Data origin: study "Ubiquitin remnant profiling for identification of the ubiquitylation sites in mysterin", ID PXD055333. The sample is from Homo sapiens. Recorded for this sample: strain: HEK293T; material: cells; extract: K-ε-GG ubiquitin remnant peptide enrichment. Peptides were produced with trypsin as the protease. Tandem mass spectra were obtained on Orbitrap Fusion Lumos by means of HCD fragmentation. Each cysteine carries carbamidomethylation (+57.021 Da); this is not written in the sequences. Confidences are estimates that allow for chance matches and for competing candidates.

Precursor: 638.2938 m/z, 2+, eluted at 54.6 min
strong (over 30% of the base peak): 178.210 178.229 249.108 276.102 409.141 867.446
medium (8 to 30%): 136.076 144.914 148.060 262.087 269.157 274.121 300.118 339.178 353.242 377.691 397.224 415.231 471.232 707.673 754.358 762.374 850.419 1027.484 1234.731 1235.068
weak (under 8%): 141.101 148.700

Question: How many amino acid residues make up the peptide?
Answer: A total of 9 residues.

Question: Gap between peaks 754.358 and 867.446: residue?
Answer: The step is 113.088; leucine or isoleucine (L/I) has residue mass 113.084 and matches it.

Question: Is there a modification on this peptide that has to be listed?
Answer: Yes, the peptide is modified: a diglycine remnant of ubiquitin on K1.

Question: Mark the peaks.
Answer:
y1: 148.060
y2: 249.108
y3: 409.141
b3: 471.232
b5: 754.358
b5 2+: 377.691
b6: 867.446
b7: 1027.484
b2-H2O: 339.178
b6-NH3: 850.419
internal PWL: 397.224

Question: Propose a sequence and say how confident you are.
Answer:
1) K(gg)NNPWLCTE (near certain, 99%)

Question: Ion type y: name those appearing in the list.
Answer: y1, y2 and y3.

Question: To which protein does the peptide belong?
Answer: Septin-6 (SEPTIN6, Q14141), residues 426 to 434.

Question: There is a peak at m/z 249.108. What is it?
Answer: mz=249.108; ion=y2; description=the last 2 residues (TE), charge 1+

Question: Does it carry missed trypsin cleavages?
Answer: None were missed.